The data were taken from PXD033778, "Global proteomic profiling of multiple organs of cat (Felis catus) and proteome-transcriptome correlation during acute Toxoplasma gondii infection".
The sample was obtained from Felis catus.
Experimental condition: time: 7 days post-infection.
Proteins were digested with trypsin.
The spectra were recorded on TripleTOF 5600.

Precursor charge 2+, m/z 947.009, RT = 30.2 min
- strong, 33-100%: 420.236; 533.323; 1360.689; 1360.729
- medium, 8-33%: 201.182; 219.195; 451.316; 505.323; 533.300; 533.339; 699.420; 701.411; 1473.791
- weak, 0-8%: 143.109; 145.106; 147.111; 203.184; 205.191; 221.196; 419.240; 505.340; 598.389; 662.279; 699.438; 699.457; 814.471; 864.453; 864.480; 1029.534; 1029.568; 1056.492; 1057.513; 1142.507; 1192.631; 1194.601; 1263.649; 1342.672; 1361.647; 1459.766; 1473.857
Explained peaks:
| m/z | ion |
|---|---|
| 451.316 | y1 +K[iTRAQ8plex] |
| 598.389 | y2 +F |
| 699.438 | y3 +T |
| 814.471 | y4 +D |
| 1029.568 | y6 +SQ |
| 1192.631 | y7 +Y |
| 1263.649 | y8 +A |
| 1360.689 | y9 +P |
| 1473.791 | y10 +I |
| 420.236 | b1 +[iTRAQ8plex]-D |
| 533.323 | b2 +I |
| 701.411 | b4 +PA |
| 864.480 | b5 +Y |
| 1194.601 | b8 +SQD |
| 1342.672 | y9-H2O |
| 505.323 | a2 |
| 662.279 | internal PAYSQD |
Rank 1: [iTRAQ8plex]-DIPAYSQDTFK[iTRAQ8plex] [0.99]
PTMs: an iTRAQ 8-plex tag on the N-terminus and an iTRAQ 8-plex tag on K11
Theoretical neutral mass: 1892.0141 Da
Intensity explained: 59%
Bond coverage: 9 of 10
Protein match: Dolichyl-diphosphooligosaccharide--protein glycosyltransferase subunit 1 (RPN1, A0ABI7X044)
Organism: Felis catus